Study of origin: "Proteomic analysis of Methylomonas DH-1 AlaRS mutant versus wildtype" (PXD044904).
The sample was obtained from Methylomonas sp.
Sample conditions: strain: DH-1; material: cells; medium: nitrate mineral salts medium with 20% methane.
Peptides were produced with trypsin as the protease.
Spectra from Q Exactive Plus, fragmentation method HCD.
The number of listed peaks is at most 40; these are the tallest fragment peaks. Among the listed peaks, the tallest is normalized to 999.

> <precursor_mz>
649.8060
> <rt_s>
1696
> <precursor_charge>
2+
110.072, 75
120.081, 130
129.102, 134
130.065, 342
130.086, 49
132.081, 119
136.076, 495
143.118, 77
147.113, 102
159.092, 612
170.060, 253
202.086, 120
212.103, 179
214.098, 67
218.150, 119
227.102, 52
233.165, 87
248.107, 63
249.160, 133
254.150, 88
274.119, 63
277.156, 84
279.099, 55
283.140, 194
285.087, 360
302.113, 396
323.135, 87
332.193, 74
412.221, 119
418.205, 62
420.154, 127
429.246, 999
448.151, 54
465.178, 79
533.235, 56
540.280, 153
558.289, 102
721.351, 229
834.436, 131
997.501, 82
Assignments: y1 +K at 147.11; y2 +A at 218.15; y3 +N at 332.19; y4 +P at 429.25; y5 +E at 558.29; y6 +Y at 721.35; y7 +L at 834.44; y8 +Y at 997.50; b2 +WD at 302.11; b3 +Y at 465.18; y1-H2O at 129.10; y1-NH3 at 130.09; y4-NH3 at 412.22; y5-H2O at 540.28; a2 at 274.12; internal PN at 212.10; internal EP at 227.10; internal YL-CO at 249.16; internal YL at 277.16; internal DY at 279.10; internal PNA at 283.14; Imm-Y at 136.08; Imm-W at 159.09
Call: WDYLYEPNAK
Confidence: 99%
Runners-up: -
Modified residues: none; Chemical formula: C62H83N13O18; Precursor mass error: -0.4 ppm; Explained intensity: 68%; Cleavages seen: 8 of 9; From protein: ATP synthase gamma chain (atpG, A0AA91DCS9); Position in protein: 204-213; Observed mass: 1297.597 Da; Order taken from the database: W1-D2